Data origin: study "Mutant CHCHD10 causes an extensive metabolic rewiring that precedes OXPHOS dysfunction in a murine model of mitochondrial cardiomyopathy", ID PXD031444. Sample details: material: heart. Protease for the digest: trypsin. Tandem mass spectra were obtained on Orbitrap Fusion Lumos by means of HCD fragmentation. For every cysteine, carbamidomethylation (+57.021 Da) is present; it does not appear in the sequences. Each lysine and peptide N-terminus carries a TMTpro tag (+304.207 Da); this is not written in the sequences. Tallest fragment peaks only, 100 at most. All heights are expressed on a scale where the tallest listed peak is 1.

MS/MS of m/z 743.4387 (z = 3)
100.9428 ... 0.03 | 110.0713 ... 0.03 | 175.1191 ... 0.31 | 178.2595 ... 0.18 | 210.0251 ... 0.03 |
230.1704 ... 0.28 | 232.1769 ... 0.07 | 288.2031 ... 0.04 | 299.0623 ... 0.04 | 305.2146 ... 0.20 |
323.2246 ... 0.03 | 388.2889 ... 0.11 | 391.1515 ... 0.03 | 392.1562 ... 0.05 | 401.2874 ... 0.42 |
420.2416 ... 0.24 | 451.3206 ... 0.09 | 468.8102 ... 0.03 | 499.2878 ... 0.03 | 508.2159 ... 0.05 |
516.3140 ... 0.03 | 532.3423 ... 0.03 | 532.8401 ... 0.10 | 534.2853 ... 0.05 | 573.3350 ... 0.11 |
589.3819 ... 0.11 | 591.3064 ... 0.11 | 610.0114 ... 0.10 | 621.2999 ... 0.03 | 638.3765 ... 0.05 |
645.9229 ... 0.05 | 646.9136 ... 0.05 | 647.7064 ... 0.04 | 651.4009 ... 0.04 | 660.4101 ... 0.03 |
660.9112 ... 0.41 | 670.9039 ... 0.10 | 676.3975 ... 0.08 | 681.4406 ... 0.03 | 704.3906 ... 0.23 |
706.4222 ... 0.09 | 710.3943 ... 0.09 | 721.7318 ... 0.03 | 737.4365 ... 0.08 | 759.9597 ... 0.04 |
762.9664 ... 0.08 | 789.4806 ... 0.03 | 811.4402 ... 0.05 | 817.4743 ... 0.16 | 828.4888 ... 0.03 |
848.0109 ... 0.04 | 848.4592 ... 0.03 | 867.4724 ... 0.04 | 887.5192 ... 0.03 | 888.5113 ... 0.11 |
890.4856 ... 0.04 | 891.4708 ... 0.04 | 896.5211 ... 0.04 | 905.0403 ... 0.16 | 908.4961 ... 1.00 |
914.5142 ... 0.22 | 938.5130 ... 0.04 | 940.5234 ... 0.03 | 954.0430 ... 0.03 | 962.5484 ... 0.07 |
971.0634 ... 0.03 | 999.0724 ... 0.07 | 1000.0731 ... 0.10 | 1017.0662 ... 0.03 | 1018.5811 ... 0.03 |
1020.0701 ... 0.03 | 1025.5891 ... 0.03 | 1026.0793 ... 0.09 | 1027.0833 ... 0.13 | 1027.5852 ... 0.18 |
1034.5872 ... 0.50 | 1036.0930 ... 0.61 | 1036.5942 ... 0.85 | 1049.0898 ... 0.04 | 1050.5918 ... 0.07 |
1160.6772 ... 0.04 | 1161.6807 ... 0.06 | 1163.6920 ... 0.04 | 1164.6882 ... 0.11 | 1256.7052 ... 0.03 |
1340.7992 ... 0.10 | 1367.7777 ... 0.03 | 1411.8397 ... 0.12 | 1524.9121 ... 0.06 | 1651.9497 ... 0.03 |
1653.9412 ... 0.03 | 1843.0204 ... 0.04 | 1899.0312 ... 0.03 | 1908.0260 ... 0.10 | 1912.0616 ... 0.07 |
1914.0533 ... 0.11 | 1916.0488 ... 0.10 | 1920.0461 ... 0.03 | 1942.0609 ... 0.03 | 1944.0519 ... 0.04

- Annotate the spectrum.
    110.0713 Imm-H
  175.1191 y(1)
  288.2031 y(2)
  305.2146 whole tag
  401.2874 y(3)
  420.2416 b(1)
  499.2878 y(4)-17
  508.2159 internal-PTHGD
  516.3140 y(4)
  534.2853 b(2)
  573.3350 y(5)
  591.3064 b(3)
  621.2999 internal-PTHGDI
  660.9112 b(7)^2
  670.9039 y(9)^2
  676.3975 a(4)
  704.3906 b(4)
  706.4222 y(10)^2
  710.3943 y(6)
  737.4365 precursor-18^3
  759.9597 b(9)^2
  762.9664 y(11)^2
  789.4806 a(5)
  811.4402 y(7)
  817.4743 b(5)
  828.4888 b(10)^2
  848.0109 y(13)^2
  888.5113 b(6)
  890.4856 y(8)-18
  891.4708 y(8)-17
  896.5211 y(14)-17^2
  905.0403 y(14)^2
  908.4961 y(8)
  914.5142 b(12)^2
  962.5484 b(13)-17^2
  971.0634 b(13)^2
  1340.7992 y(9)
  1411.8397 y(10)
  1524.9121 y(11)

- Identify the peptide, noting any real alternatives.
  DNGLLAKPTHGDIIR
Certainty: 0.99
Lower-ranked matches: none

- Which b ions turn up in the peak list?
  b1, b2, b3, b4, b5, b6, b7, b9, b10, b12 and b13.

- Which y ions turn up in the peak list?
  y1, y2, y3, y4, y5, y6, y7, y8, y9, y10, y11, y13 and y14.